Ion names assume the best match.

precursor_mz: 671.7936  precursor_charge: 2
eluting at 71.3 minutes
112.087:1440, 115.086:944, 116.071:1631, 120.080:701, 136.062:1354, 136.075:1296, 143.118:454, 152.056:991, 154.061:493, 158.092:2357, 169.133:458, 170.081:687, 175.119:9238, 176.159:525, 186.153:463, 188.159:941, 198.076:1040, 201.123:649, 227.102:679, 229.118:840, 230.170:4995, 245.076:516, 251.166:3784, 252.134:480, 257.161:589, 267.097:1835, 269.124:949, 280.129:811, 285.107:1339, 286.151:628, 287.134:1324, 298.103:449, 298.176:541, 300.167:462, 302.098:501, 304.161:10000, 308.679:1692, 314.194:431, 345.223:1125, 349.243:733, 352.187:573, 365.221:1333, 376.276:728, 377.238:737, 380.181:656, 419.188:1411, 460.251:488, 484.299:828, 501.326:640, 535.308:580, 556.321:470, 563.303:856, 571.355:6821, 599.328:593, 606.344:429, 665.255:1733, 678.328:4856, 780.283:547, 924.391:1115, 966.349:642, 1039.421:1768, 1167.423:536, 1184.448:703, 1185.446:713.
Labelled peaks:
y1: 175.119
y2: 304.161
y3: 419.188
y5: 665.255
y6: 780.283
y8: 966.349
b1: 377.238
b3: 563.303
b4: 678.328
b6: 924.391
b7: 1039.421
y1-NH3: 158.092
y2-H2O: 286.151
y2-NH3: 287.134
a1: 349.243
a3: 535.308
ED internal: 245.076
GED internal: 302.098
imm. R-NH3: 112.087
imm. F: 120.080
intact tag: 230.170
Best hit: (tmt)-FGEDMDDER
Chance of being right: 99%
Also possible: n/a
Monoisotopic mass: 1341.5710 Da | Error: +1.2 ppm | Share of listed intensity explained: 52% | Bond coverage: 6 of 8 | Specificity: one end was not made by the enzyme

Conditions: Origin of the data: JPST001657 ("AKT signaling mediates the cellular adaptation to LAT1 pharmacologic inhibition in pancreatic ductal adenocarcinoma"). Sampled organism(s): Homo sapiens. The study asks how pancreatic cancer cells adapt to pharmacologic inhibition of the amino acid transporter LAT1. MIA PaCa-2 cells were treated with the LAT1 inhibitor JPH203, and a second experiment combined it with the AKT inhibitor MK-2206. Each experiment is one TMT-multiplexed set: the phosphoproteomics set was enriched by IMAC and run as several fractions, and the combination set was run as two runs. Sample details: strain: MIA PaCa-2; material: cells. Proteins were cut into peptides with trypsin. Acquired on Q Exactive.